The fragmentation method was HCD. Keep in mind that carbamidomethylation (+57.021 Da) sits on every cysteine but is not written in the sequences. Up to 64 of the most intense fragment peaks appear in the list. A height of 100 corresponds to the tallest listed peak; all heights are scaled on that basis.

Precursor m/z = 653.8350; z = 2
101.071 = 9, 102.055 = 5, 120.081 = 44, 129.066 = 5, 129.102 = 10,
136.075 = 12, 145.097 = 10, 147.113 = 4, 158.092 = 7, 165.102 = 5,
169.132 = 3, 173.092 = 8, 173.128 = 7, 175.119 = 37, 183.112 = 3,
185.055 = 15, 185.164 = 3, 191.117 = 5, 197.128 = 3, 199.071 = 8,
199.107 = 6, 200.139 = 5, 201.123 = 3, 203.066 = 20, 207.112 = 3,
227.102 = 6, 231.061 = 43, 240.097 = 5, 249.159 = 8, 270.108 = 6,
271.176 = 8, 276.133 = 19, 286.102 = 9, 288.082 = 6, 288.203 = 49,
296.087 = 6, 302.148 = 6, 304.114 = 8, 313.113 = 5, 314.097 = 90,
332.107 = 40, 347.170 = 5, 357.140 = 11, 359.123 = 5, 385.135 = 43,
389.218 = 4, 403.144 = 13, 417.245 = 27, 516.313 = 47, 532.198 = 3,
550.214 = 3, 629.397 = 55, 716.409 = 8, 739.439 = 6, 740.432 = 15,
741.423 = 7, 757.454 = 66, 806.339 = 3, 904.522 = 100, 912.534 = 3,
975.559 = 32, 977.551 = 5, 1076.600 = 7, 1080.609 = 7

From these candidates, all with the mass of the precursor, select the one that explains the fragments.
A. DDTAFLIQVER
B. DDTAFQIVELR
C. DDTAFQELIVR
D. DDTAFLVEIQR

The answer is DDTAFQIVELR, option B. Ion matches (b and y): 9 for A, 13 for B, 10 for C and 9 for D.

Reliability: firm
Ions assigned:
101.07: immonium Q
102.06: immonium E
120.08: immonium F
145.10: internal TA-CO
158.09: y1-NH3
173.09: internal TA
175.12: y1
203.07: a2
231.06: b2
271.18: y2-NH3
276.13: internal FQ
288.20: y2
304.11: a3
314.10: b3-H2O
332.11: b3
347.17: internal AFQ
385.14: b4-H2O
389.22: internal FQI
403.14: b4
417.25: y3
516.31: y4
532.20: b5-H2O
550.21: b5
629.40: y5
739.44: y6-H2O
740.43: y6-NH3
757.45: y6
904.52: y7
975.56: y8
1076.60: y9